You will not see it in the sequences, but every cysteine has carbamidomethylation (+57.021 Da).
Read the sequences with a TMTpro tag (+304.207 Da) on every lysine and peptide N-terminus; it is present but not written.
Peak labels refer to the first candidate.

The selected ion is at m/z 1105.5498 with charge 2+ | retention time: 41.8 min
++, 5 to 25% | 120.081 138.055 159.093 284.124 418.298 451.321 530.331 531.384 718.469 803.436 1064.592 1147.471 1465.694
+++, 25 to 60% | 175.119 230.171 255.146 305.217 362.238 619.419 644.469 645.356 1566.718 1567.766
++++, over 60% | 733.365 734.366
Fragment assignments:
175.12  y1 +R
733.37  y6
362.24  b1 +G
530.33  b3 +PA
645.36  b4 +D
803.44  b6 +TG
255.15  y2-NH3
284.12  internal PAD
120.08  imm(F)
159.09  imm(W)
305.22  intact tag
Top hit: GPADTGFLNQGDTWSSPR
Certainty: fairly high, 90%
Calculated mass: 2209.0724 Da
Share of listed intensity explained: 46%
From protein: PH and SEC7 domain-containing protein 1 (Psd, Q5DTT2)
Residues: 209-226
Order not shown by the fragments: P2-A3, T5-G6, F7-D12, T13-P17

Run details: The sample comes from Mus musculus. Conditions of this sample: material: medial prefrontal cortex. Enzymatic digestion was performed using trypsin. What were the spectra measured on? Orbitrap Fusion Lumos.